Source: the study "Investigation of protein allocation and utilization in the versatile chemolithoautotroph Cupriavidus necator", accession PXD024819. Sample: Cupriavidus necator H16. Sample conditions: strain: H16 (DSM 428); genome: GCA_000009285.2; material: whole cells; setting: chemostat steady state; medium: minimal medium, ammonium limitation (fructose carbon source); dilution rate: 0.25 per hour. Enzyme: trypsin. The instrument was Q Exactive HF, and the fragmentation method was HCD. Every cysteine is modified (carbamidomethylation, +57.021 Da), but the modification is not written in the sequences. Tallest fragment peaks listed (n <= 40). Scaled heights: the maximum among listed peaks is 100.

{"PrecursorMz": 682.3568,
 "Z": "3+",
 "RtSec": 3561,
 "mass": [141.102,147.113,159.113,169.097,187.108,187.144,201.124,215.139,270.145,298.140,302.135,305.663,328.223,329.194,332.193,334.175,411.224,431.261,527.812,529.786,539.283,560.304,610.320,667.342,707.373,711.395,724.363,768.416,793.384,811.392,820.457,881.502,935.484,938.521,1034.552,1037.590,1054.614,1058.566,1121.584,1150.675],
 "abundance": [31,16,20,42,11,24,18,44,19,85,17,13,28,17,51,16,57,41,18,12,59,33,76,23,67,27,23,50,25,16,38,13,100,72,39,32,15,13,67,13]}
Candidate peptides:
1. (+26)-AAELQAGGSLSVDLFEVGQK | highly likely, 90%
Monoisotopic mass: 2044.0477 Da
Error: +0.4 ppm
Bonds covered: 17 of 19
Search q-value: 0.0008
Measured neutral mass: 2044.049 Da
Annotation: 141.102 a2 | 147.113 y1 | 159.113 int(SV-CO) | 169.097 b2 | 187.108 int(SV) | 201.124 int(SL) | 270.145 a3 | 298.140 b3 | 302.135 int(SVD) | 332.193 y3 | 411.224 b4 | 431.261 y4 | 539.283 b5 | 560.304 y5 | 610.320 b6 | 667.342 b7 | 707.373 y6 | 724.363 b8 | 793.384 b9-H2O | 811.392 b9 | 820.457 y7 | 935.484 y8 | 1034.552 y9 | 1121.584 y10